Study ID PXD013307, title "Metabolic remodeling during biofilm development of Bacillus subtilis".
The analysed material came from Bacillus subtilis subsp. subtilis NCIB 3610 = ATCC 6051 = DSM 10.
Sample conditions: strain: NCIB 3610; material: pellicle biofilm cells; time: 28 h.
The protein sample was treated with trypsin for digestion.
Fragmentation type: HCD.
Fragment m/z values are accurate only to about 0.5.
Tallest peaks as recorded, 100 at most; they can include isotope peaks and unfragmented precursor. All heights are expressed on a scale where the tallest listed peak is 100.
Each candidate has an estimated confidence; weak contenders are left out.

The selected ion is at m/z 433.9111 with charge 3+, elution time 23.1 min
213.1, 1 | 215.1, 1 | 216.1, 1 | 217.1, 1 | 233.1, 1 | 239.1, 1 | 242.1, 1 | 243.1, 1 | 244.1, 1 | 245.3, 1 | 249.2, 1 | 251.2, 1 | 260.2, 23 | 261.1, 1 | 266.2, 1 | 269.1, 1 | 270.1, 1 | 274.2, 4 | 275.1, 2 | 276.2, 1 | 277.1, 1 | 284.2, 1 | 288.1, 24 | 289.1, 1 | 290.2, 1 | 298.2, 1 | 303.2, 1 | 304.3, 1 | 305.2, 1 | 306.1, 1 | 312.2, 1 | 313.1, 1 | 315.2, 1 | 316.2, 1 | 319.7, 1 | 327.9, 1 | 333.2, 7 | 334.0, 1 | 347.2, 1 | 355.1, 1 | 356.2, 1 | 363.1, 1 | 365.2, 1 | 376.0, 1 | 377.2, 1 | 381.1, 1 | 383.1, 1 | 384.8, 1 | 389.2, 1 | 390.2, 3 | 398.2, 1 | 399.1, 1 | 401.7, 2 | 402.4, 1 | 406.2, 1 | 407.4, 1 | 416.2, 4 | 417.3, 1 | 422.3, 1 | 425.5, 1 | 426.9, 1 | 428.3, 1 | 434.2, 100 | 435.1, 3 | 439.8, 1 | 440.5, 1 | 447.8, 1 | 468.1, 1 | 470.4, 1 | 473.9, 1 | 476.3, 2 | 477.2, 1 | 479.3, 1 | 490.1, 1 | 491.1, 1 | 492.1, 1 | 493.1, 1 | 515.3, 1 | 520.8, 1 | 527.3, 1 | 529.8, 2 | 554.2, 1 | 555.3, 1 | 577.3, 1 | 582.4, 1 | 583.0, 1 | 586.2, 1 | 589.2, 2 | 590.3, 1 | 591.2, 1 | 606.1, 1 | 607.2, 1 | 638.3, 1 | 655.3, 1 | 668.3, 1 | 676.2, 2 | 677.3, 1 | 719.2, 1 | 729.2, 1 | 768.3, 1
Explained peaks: 363.1 y3; 476.3 y4; 589.2 y5; 529.8 y10++; 242.1 b2; 477.2 y4 13C
Proposed peptide: KITSGHSIIMGR [98%]
Modifications: none | Formula: C55H98N18O16S | Calculated monoisotopic mass: 1298.7129 Da | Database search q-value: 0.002 | Organism: Bacillus subtilis | Residues whose order the peaks leave open: K1-I2, T3-S7, M10-R12